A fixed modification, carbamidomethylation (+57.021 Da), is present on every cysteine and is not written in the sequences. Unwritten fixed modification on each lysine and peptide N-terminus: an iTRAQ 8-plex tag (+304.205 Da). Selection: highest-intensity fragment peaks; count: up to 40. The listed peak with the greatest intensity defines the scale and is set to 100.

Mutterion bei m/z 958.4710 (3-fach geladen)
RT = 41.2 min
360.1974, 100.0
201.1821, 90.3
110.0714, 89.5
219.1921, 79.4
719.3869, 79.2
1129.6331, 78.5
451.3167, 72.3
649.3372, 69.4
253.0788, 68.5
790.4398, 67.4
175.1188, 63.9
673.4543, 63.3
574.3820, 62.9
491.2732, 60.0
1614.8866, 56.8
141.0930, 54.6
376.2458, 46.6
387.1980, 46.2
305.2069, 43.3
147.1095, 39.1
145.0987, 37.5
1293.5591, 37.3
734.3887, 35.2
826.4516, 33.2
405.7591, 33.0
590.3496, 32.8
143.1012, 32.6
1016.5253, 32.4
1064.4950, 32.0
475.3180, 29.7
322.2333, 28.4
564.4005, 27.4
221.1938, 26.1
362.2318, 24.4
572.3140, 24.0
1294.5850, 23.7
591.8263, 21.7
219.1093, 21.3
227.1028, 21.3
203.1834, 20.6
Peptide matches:
  AVVVHAGEDDLGLGGDSGSLSTGN(deam)AGGR: 85%
Mods: deamidation on N24
Elemental formula: C111[13C]7H193N36[15N]O46
Calculated monoisotopic mass: 2872.4106 Da
Matched intensity: 36%
Cleavages seen: 12 of 27
Source protein: Superoxide dismutase [Cu-Zn] (C7M84_014872, A0A3R7Q2U0)
Observed mass: 2872.391 Da
Residues the ladder does not order: A6-D9, L11-G12, G14-D16, S17-N24, A25-G27
Fragment annotation:
mz,ion
110.0714,immonium H
175.1188,y1
360.1974,y4
376.2458,b1
405.7591,b5(2+)
475.3180,b2
574.3820,b3
591.8263,b9(2+)
649.3372,b10(2+)
673.4543,b4
734.3887,b12(2+)
1064.4950,y12
1293.5591,y15

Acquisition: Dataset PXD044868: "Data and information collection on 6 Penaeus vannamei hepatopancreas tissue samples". Organism of origin: Penaeus vannamei. Peptides were generated by digestion with trypsin. The experiment used Q Exactive HF as its mass spectrometer.